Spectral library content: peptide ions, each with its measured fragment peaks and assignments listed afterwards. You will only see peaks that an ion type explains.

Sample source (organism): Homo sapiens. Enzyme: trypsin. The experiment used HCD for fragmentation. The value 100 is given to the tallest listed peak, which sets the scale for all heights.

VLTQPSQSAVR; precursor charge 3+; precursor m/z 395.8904
175.119	17	y1
185.165	17	a2
213.161	11	b2
216.632	5	y4^2+
272.148	6	y5-NH3^2+
274.188	14	y2
345.226	32	y3
364.192	17	y7-NH3^2+
372.704	20	y7^2+
424.256	42	b4-H2O
432.257	100	y4
442.267	5	b4
543.286	27	y5-NH3
560.314	33	y5
608.343	15	b6-H2O
Estimated confidence: 99%